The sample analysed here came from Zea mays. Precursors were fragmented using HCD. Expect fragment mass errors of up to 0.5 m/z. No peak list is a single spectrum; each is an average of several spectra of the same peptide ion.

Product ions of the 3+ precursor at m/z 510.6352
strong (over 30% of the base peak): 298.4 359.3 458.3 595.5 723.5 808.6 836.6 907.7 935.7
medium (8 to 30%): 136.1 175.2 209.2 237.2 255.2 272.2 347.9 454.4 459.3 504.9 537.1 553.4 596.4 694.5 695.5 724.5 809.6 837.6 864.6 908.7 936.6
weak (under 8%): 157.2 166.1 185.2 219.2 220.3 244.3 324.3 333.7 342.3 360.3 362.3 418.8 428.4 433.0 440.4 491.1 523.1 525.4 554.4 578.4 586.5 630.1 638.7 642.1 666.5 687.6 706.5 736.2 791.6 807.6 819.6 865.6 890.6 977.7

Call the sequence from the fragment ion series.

Precursor m/z = 510.6352, charge = 3+, neutral mass = 1528.884 Da.

y series, reading in from the C-terminus, initial value water plus a proton (19.018):
y1 175.2: +156.2 = R
y2 272.2: +97.0 = P
y3 359.3: +87.1 = S
y4 458.3: +99.0 = V
y5 595.5: +137.2 = H
y6 694.5: +99.0 = V
y7 807.6: +113.1 = L/I
y8 864.6: +57.0 = G
y9 977.7: +113.1 = L/I
Final y -> MH+: 552.2 = a gap of unknown composition

Start at 1.007 (a proton) and follow the b series from the N-terminus:
b(n) 454.4: +453.4 = a gap of unknown composition
b(n) 553.4: +99.0 = V
b(n) 666.5: +113.1 = L/I
b(n) 723.5: +57.0 = G
b(n) 836.6: +113.1 = L/I
b(n) 935.7: +99.1 = V

Reading, N- to C-terminus: <453.4>VLGLVHVSPR (unresolved stretches are given as masses). Mass does not tell L from I, so L stands for either.

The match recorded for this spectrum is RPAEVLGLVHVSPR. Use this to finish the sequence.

- RPAE: calculated 453.234, observed 453.4
Total: 1528.884 Da calculated, 1528.884 Da from the precursor.

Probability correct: 99%
Peak identities:
175.2 y1 +R
272.2 y2 +P
359.3 y3 +S
458.3 y4 +V
595.5 y5 +H
298.4 y5(2+)
694.5 y6 +V
347.9 y6(2+)
807.6 y7 +L
864.6 y8 +G
433.0 y8(2+)
977.7 y9 +L
687.6 y13(2+)
454.4 b4
553.4 b5 +V
666.5 b6 +L
723.5 b7 +G
362.3 b7(2+)
836.6 b8 +L
418.8 b8(2+)
935.7 b9 +V
537.1 b10(2+) +H
586.5 b11(2+) +V
157.2 y1-H2O
255.2 y2-NH3
342.3 y3-NH3
440.4 y4-H2O
578.4 y5-NH3
237.2 b2-NH3
706.5 b7-NH3
819.6 b8-NH3
525.4 a5
504.9 parent-H2O(3+)
360.3 y3 M+1
459.3 y4 M+1
554.4 b5 M+1
596.4 y5 M+1
695.5 y6 M+1
724.5 b7 M+1
837.6 b8 M+1
865.6 y8 M+1
936.6 b9 M+1